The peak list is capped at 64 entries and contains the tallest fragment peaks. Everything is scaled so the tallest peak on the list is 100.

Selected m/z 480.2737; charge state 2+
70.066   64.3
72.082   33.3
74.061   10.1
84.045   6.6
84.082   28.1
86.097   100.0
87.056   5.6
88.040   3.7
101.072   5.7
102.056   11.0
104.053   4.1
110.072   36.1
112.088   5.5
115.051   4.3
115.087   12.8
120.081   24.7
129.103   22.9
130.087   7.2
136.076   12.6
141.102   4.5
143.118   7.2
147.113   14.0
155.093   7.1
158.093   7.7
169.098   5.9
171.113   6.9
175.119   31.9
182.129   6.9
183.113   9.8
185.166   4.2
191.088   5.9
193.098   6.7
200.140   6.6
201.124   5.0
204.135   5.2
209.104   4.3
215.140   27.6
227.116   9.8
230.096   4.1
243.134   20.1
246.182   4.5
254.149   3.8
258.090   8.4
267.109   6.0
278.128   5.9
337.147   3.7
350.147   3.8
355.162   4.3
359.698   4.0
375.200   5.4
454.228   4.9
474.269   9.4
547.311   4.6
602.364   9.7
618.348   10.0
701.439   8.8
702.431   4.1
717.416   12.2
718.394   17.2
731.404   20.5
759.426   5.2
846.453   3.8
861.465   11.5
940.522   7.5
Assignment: LEVAEATVK
Match probability: 99%
Elemental formula: C42H74N10O15
Monoisotopic mass: 958.5335 Da
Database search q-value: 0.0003
From protein: Transcriptional regulatory protein DegU (degU6, A0ABY3YY47)
Measured neutral mass: 958.533 Da
Stretches of unproven order: E5-T7
Marked peaks: 147.113 -> y1, 246.182 -> y2, 547.311 -> y5, 618.348 -> y6, 717.416 -> y7, 846.453 -> y8, 243.134 -> b2, 129.103 -> y1-H2O, 130.087 -> y1-NH3, 201.124 -> y4-NH3^2, 215.140 -> a2, 72.082 -> imm. V, 74.061 -> imm. T, 84.045 -> imm. E-H2O, 84.082 -> imm. K-NH3, 86.097 -> imm. L/I, 102.056 -> imm. E

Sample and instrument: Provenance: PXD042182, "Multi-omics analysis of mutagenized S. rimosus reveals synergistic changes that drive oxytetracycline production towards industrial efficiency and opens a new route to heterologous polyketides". Derived from Streptomyces rimosus subsp. rimosus. Conditions of this sample: material: cells. Peptides were produced with trypsin as the protease. MS instrument: Q Exactive HF. Note that fragments of known charge are reported as if singly charged.